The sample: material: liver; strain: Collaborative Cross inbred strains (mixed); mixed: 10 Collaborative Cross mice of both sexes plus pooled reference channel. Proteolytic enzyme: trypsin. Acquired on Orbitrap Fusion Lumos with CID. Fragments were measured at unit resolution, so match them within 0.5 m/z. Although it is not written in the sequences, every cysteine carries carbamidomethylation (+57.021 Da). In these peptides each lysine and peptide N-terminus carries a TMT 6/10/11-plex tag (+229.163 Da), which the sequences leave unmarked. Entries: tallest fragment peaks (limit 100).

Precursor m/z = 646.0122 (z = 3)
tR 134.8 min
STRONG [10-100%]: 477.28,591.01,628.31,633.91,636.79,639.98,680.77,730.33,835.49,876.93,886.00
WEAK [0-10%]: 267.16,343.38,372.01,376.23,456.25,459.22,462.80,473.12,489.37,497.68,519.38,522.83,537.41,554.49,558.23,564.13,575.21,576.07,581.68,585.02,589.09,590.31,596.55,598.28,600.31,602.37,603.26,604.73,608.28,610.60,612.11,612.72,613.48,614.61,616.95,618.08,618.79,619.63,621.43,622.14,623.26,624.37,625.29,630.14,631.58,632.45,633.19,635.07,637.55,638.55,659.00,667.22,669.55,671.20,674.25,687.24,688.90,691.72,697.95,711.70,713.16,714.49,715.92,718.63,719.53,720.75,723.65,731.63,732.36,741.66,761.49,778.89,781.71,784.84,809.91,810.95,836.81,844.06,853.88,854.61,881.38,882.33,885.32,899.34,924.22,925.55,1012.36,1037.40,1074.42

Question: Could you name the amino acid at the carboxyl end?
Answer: Phenylalanine [F].

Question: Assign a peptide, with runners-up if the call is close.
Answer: FPETGYLWHVPLTF
Assignment confidence: firm, 99%

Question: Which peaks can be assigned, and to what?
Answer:
m/z 267.16: y(2)
m/z 477.28: y(4)
m/z 899.34: y(7)
m/z 616.95: y(10)^2+
m/z 761.49: b(5)
m/z 1037.40: b(7)
m/z 680.77: b(9)^2+
m/z 730.33: b(10)^2+
m/z 778.89: b(11)^2+
m/z 835.49: b(12)^2+
m/z 886.00: b(13)^2+
m/z 459.22: y(4)-18
m/z 558.23: y(5)-18
m/z 876.93: b(13)-18^2+
m/z 639.98: precursor-18^3+

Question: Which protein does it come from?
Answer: Endoplasmic reticulum aminopeptidase 1 (Erap1, Q9EQH2), residues 545 to 558.

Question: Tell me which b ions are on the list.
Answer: b5, b7, b9, b10, b11, b12 and b13.

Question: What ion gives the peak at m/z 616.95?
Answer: The peak at m/z 616.95 is the ion y(10)^2+, which here means the last 10 residues (GYLWHVPLTF), charge 2+.

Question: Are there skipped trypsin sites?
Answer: It has none.